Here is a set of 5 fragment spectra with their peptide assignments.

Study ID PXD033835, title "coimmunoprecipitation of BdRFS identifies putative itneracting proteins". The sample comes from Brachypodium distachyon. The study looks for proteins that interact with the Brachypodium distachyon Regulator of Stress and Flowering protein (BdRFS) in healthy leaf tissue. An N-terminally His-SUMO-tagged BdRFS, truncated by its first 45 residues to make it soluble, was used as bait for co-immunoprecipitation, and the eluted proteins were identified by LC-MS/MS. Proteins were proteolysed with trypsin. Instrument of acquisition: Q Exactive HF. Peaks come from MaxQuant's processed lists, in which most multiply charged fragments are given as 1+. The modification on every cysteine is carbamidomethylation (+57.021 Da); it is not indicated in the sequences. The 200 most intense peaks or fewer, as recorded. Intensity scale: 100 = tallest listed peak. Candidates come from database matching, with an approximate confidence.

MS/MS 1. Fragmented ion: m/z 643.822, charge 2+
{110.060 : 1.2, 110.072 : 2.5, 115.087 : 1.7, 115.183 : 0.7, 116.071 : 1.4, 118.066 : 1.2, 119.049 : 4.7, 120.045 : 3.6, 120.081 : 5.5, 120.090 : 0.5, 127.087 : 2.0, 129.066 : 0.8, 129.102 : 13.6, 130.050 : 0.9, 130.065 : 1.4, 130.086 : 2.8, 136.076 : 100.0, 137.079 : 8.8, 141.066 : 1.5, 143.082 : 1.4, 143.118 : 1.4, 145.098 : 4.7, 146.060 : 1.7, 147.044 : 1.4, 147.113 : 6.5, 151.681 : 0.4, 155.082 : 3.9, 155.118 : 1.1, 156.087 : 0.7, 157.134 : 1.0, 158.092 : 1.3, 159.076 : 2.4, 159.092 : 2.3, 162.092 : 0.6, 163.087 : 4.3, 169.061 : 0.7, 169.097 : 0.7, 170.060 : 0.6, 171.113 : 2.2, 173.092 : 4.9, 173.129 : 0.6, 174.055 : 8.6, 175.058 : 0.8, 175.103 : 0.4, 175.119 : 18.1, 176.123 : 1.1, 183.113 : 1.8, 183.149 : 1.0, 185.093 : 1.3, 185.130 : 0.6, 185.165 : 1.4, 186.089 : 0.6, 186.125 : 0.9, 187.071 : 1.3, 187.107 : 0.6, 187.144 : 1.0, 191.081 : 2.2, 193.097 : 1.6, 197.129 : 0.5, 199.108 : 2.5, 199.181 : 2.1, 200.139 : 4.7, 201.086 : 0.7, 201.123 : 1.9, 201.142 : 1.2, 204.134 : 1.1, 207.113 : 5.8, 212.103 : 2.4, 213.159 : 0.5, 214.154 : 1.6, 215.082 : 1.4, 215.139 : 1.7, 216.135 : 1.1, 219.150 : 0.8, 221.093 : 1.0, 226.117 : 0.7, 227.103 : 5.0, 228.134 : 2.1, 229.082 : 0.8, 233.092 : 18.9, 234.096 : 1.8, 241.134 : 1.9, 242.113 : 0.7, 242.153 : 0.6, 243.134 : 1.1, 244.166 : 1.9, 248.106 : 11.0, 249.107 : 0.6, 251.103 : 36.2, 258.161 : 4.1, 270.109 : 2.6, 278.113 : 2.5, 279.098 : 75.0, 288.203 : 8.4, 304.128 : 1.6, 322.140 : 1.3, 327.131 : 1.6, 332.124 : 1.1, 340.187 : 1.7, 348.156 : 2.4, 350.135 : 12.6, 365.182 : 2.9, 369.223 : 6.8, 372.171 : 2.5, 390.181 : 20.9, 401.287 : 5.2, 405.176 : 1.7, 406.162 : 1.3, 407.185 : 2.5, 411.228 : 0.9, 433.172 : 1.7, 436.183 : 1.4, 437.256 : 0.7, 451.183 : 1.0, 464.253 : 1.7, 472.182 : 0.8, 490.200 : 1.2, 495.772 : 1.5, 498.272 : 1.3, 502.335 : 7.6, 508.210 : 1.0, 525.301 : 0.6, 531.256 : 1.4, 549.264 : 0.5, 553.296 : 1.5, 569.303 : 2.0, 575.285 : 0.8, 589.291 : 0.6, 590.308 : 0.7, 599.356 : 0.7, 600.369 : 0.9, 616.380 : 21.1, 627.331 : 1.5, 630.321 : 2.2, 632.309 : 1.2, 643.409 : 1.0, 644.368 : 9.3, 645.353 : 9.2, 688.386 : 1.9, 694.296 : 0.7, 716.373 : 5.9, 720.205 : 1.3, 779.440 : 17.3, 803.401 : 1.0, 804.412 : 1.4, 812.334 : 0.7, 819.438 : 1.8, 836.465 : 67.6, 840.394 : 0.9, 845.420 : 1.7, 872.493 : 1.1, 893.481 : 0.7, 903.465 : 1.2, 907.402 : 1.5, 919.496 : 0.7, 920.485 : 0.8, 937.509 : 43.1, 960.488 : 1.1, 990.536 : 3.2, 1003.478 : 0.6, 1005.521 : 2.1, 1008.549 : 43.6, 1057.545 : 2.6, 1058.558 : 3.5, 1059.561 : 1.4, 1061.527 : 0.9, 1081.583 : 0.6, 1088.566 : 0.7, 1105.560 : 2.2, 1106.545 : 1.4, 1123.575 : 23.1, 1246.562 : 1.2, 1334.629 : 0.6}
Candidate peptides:
1) YDATGYNTILR | high, 99%
Measured neutral mass: 1285.629 Da
Residues the ladder does not order: none
Peaks accounted for: 175.119 [y1 +R] | 288.203 [y2 +L] | 401.287 [y3 +I] | 502.335 [y4 +T] | 616.380 [y5 +N] | 779.440 [y6 +Y] | 836.465 [y7 +G] | 937.509 [y8 +T] | 1008.549 [y9 +A] | 1123.575 [y10 +D] | 279.098 [b2 +YD] | 350.135 [b3 +A] | 451.183 [b4 +T] | 508.210 [b5 +G] | 158.092 [y1-NH3] | 599.356 [y5-NH3] | 819.438 [y7-NH3] | 919.496 [y8-H2O] | 920.485 [y8-NH3] | 990.536 [y9-H2O] | 495.772 [y9-H2O(2+)] | 1105.560 [y10-H2O] | 1106.545 [y10-NH3] | 332.124 [b3-H2O] | 433.172 [b4-H2O] | 251.103 [a2] | 322.140 [a3] | 141.066 [internal TG-H2O] | 145.098 [internal AT-CO] | 155.082 [internal AT-H2O] | 159.076 [internal TG] | 173.092 [internal AT] | 187.071 [internal DA] | 187.144 [internal TI-CO] | 193.097 [internal GY-CO] | 197.129 [internal TI-H2O] | 215.139 [internal TI] | 221.093 [internal GY] | 278.113 [internal YN] | 436.183 [internal TGYN] | 136.076 [imm. Y] | 137.079 [imm. Y+i] | 156.087 [internal AT-H2O+i] | 176.123 [y1+i]

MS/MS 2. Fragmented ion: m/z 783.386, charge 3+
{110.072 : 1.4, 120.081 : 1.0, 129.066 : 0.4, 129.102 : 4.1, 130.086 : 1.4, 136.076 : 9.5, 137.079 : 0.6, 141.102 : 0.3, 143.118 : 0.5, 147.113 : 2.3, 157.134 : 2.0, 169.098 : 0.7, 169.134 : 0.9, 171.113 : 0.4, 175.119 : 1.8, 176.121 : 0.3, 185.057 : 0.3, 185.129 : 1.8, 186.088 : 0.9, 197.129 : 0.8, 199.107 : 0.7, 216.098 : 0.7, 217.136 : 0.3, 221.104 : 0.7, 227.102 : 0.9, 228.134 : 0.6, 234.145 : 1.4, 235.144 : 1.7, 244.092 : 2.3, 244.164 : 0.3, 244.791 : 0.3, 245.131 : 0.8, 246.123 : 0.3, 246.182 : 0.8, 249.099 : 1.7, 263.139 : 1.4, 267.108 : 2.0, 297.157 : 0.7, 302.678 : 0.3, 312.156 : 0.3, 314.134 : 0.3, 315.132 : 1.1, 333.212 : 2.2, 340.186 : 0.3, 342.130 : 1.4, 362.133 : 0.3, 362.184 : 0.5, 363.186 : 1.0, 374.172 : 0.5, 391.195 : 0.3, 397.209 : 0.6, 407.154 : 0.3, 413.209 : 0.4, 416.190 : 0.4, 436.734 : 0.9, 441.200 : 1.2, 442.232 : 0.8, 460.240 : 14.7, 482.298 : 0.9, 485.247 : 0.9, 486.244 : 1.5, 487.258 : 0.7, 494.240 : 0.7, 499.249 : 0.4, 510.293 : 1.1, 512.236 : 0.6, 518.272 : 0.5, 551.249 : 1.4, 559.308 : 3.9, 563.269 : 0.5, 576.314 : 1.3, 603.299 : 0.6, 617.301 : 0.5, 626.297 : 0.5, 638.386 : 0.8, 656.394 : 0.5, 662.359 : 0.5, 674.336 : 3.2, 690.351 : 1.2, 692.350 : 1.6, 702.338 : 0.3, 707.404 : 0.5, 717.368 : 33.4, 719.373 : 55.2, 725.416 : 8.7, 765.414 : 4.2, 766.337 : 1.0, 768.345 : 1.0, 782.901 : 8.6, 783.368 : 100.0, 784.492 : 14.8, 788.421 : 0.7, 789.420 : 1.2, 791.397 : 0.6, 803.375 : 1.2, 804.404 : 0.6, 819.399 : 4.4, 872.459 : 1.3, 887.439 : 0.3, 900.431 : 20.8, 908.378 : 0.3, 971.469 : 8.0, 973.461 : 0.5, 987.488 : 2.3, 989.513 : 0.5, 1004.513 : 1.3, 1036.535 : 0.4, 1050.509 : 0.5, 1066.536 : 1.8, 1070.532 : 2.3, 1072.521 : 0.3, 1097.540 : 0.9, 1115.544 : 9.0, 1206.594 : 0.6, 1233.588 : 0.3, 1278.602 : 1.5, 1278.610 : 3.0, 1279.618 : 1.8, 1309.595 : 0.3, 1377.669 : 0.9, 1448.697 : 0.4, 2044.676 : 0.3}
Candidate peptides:
1) AGDPVLHEPAQYVAPEDVPSEK | high, 99%
Measured neutral mass: 2347.136 Da
Residues the ladder does not order: A1-G2, V5-H7, P9-A10, S20-E21
Peaks accounted for: 147.113 [y1 +K] | 363.186 [y3 +SE] | 460.240 [y4 +P] | 559.308 [y5 +V] | 674.336 [y6 +D] | 803.375 [y7 +E] | 900.431 [y8 +P] | 971.469 [y9 +A] | 486.244 [y9(2+)] | 1070.532 [y10 +V] | 1233.588 [y11 +Y] | 617.301 [y11(2+)] | 1004.513 [y18(2+)] | 129.066 [b2 +AG] | 244.092 [b3 +D] | 690.351 [b7] | 819.399 [b8 +E] | 987.488 [b10 +PA] | 494.240 [b10(2+)] | 1115.544 [b11 +Q] | 1278.610 [b12 +Y] | 1377.669 [b13 +V] | 1448.697 [b14 +A] | 129.102 [y1-H2O] | 130.086 [y1-NH3] | 442.232 [y4-H2O] | 485.247 [b10-H2O(2+)] | 1097.540 [b11-H2O] | 216.098 [a3] | 662.359 [a7] | 297.157 [internal PAQ] | 312.156 [internal DPV] | 314.134 [internal PSE] | 342.130 [internal PED] | 391.195 [internal QYV] | 397.209 [internal VAPE] | 441.200 [internal PEDV] | 576.314 [internal PVLHE] | 110.072 [imm. H] | 136.076 [imm. Y] | 137.079 [imm. Y+i] | 1279.618 [b12+i]

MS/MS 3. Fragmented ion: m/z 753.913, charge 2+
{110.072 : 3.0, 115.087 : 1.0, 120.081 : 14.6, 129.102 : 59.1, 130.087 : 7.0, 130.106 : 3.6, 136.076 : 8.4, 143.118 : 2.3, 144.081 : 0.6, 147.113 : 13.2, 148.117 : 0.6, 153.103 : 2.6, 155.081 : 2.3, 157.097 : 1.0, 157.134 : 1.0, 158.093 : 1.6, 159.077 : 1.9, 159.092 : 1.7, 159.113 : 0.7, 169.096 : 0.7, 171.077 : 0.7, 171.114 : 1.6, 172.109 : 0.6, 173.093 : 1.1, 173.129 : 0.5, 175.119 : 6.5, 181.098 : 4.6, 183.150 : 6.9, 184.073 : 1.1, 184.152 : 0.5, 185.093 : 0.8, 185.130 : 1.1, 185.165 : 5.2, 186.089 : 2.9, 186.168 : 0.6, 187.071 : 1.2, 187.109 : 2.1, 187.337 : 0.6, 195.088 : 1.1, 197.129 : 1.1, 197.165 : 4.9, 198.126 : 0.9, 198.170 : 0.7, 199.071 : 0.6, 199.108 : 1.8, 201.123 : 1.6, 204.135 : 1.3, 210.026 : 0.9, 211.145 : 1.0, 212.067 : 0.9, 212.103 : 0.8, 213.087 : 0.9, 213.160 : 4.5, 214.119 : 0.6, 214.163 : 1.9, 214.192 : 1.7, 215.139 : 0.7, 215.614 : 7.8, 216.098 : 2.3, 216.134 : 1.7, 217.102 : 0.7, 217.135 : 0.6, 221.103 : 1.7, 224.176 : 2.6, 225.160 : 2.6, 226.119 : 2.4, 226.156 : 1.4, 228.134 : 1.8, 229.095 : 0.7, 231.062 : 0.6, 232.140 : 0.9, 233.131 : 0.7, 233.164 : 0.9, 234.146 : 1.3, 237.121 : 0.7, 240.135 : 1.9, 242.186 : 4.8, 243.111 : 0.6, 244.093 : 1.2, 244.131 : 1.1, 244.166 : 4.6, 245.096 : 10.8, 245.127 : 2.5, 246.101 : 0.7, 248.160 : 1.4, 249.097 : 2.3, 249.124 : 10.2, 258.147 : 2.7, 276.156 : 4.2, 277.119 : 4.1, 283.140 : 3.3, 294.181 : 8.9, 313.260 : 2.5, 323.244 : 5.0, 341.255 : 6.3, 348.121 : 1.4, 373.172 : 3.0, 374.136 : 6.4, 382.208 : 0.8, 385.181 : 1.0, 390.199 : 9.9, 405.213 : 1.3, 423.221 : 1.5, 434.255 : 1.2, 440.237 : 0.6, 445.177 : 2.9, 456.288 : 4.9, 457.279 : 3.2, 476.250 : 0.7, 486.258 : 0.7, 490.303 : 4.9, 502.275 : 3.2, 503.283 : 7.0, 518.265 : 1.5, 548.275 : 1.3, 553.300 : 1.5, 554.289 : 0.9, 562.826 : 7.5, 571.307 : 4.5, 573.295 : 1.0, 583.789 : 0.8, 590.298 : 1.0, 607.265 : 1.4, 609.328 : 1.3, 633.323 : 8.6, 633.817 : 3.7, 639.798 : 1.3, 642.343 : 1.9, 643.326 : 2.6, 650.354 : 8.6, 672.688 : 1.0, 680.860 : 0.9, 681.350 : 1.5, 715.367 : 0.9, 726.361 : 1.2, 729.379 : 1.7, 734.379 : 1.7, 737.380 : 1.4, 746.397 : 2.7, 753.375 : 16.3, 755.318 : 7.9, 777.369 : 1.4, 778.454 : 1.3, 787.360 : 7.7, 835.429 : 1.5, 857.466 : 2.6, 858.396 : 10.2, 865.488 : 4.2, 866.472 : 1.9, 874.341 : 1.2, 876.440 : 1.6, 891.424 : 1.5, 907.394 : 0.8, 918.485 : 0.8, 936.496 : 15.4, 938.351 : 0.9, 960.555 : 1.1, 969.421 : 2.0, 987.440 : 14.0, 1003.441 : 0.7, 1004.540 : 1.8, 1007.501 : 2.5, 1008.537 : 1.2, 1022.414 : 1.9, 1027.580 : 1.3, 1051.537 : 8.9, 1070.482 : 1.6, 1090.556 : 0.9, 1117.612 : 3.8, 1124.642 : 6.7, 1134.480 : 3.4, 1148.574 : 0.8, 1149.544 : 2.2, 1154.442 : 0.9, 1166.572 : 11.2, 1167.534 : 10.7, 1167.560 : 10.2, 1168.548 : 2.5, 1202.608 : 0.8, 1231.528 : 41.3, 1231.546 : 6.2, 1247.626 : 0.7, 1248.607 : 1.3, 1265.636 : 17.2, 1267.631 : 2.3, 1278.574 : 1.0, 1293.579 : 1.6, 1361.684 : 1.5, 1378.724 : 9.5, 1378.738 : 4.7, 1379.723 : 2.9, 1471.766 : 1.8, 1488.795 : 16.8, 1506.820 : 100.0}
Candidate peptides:
1) KLVDDASKFLNEK | high, 99%
Measured neutral mass: 1505.811 Da
Residues the ladder does not order: none
Peaks accounted for: 147.113 [y1 +K] | 276.156 [y2 +E] | 390.199 [y3 +N] | 503.283 [y4 +L] | 650.354 [y5 +F] | 778.454 [y6 +K] | 865.488 [y7 +S] | 1051.537 [y9 +DA] | 1166.572 [y10 +D] | 583.789 [y10(2+)] | 1265.636 [y11 +V] | 633.323 [y11(2+)] | 1378.724 [y12 +L] | 242.186 [b2 +KL] | 341.255 [b3 +V] | 456.288 [b4 +D] | 571.307 [b5 +D] | 642.343 [b6 +A] | 729.379 [b7 +S] | 857.466 [b8 +K] | 1004.540 [b9 +F] | 680.860 [b12(2+) +LNE] | 129.102 [y1-H2O] | 130.087 [y1-NH3] | 258.147 [y2-H2O] | 373.172 [y3-NH3] | 486.258 [y4-NH3] | 1149.544 [y10-NH3] | 1247.626 [y11-H2O] | 1248.607 [y11-NH3] | 1361.684 [y12-NH3] | 681.350 [y12-NH3(2+)] | 224.176 [b2-H2O] | 225.160 [b2-NH3] | 323.244 [b3-H2O] | 553.300 [b5-H2O] | 554.289 [b5-NH3] | 214.192 [a2] | 313.260 [a3] | 1506.820 [precursor] | 120.081 [imm. F] | 130.106 [y1-H2O+i] | 148.117 [y1+i] | 1379.723 [y12+i]

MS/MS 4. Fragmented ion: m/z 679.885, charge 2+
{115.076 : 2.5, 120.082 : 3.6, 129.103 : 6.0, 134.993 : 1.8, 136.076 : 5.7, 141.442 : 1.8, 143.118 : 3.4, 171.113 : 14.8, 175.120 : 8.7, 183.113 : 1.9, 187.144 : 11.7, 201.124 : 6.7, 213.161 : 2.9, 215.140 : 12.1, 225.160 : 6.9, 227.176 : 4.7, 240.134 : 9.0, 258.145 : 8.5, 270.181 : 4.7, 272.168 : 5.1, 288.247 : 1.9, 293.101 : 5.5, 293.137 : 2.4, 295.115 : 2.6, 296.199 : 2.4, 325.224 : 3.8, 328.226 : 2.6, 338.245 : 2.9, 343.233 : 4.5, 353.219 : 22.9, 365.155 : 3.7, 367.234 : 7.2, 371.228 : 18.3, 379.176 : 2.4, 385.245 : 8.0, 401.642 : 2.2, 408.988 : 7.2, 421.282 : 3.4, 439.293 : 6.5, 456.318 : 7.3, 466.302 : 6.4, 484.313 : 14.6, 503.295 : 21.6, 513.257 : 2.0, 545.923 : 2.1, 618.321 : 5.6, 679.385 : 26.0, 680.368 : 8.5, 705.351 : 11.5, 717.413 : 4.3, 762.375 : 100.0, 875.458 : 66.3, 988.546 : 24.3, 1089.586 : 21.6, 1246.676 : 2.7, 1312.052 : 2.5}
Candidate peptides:
1) IGVTLLGSDGTGIR | high, 99%
Measured neutral mass: 1357.755 Da
Residues the ladder does not order: I1-G2, G10-I13
Peaks accounted for: 175.120 [y1 +R] | 503.295 [y5] | 618.321 [y6 +D] | 705.351 [y7 +S] | 762.375 [y8 +G] | 875.458 [y9 +L] | 988.546 [y10 +L] | 1089.586 [y11 +T] | 171.113 [b2 +IG] | 270.181 [b3 +V] | 371.228 [b4 +T] | 484.313 [b5 +L] | 353.219 [b4-H2O] | 466.302 [b5-H2O] | 143.118 [a2] | 343.233 [a4] | 456.318 [a5] | 183.113 [internal VT-H2O] | 187.144 [internal TL-CO] | 201.124 [internal VT] | 215.140 [internal TL] | 227.176 [internal LL] | 240.134 [internal GVT-H2O] | 258.145 [internal GVT] | 328.226 [internal TLL] | 385.245 [internal TLLG]

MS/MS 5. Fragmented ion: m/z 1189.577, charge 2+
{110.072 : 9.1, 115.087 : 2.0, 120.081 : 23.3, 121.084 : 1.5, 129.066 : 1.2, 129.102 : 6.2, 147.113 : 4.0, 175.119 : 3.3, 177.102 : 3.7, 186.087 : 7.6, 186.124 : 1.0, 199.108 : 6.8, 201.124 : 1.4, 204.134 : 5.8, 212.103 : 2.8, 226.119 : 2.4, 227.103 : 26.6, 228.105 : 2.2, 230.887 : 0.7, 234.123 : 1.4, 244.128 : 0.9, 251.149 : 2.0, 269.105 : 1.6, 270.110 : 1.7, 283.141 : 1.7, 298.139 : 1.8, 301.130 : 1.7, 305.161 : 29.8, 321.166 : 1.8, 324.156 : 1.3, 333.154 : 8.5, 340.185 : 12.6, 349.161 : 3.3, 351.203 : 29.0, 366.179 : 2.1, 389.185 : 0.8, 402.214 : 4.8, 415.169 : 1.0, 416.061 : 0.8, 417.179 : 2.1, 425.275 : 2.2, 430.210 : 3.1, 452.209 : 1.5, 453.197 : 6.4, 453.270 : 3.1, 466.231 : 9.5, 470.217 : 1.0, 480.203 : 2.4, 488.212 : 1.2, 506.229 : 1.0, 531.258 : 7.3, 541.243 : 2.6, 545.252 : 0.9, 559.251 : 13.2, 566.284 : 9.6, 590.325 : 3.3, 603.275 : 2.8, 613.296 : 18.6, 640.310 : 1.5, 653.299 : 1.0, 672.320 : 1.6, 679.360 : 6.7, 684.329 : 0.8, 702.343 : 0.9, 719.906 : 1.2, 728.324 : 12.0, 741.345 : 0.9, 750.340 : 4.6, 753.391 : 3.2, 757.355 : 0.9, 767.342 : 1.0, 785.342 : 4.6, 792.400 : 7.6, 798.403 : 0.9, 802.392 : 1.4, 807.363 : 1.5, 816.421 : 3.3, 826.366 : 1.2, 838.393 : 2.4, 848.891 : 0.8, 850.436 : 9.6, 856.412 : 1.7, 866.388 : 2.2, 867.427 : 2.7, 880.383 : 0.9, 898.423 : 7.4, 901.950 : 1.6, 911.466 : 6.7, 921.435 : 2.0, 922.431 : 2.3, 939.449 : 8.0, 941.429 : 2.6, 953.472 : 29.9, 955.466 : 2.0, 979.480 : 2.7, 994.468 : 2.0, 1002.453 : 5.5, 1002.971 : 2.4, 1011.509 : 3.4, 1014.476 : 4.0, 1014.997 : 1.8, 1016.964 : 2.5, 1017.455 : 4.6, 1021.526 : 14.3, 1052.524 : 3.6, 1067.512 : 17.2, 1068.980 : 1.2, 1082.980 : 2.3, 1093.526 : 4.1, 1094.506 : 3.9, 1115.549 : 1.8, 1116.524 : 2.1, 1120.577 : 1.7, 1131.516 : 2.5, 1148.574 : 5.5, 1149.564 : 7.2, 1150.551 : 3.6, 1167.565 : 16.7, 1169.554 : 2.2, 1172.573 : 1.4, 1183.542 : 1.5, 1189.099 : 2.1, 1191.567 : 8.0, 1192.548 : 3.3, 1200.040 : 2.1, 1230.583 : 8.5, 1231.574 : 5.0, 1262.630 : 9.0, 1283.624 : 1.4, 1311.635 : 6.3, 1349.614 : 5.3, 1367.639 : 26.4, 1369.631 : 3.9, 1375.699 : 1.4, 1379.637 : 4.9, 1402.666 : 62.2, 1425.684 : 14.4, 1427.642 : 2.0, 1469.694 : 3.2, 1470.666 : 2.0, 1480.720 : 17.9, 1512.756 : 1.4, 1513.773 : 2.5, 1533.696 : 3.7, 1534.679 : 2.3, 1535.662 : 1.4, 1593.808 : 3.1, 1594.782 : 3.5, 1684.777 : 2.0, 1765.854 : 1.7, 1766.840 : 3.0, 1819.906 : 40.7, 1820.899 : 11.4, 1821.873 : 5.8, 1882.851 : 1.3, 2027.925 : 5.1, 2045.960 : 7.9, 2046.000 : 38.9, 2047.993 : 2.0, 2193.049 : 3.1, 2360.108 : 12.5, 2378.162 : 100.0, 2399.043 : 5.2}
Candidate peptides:
1) AGGFPEPEIIHYNPKDFDFGK | high, 99%
Measured neutral mass: 2377.139 Da
Residues the ladder does not order: A1-G2, P7-E8
Peaks accounted for: 147.113 [y1 +K] | 204.134 [y2 +G] | 351.203 [y3 +F] | 466.231 [y4 +D] | 613.296 [y5 +F] | 728.324 [y6 +D] | 856.412 [y7 +K] | 953.472 [y8 +P] | 1067.512 [y9 +N] | 1230.583 [y10 +Y] | 1367.639 [y11 +H] | 684.329 [y11(2+)] | 1480.720 [y12 +I] | 1593.808 [y13 +I] | 1819.906 [y15 +PE] | 2046.000 [y17 +PE] | 2193.049 [y18 +F] | 129.066 [b2 +AG] | 186.087 [b3 +G] | 333.154 [b4 +F] | 430.210 [b5 +P] | 559.251 [b6 +E] | 785.342 [b8 +PE] | 898.423 [b9 +I] | 1011.509 [b10 +I] | 1148.574 [b11 +H] | 1311.635 [b12 +Y] | 1425.684 [b13 +N] | 1765.854 [b16 +PKD] | 2027.925 [b18 +FD] | 1014.476 [b18(2+)] | 1116.524 [b20(2+) +FG] | 129.102 [y1-H2O] | 186.124 [y2-H2O] | 1349.614 [y11-H2O] | 901.950 [y15-NH3(2+)] | 1014.997 [y17-NH3(2+)] | 541.243 [b6-H2O] | 767.342 [b8-H2O] | 305.161 [a4] | 402.214 [a5] | 531.258 [a6] | 757.355 [a8] | 1120.577 [a11] | 199.108 [internal PE-CO] | 212.103 [internal NP] | 227.103 [internal PE] | 244.128 [internal KD] | 251.149 [internal IH] | 301.130 [internal HY] | 324.156 [internal PEP] | 340.185 [internal PEI] | 453.197 [internal PEPE] | 453.270 [internal PEII] | 566.284 [internal PEPEI] | 603.275 [internal PKDFD] | 753.391 [internal PEIIHY] | 110.072 [imm. H] | 120.081 [imm. F] | 121.084 [imm. F+i] | 228.105 [internal PE+i] | 1820.899 [y15+i]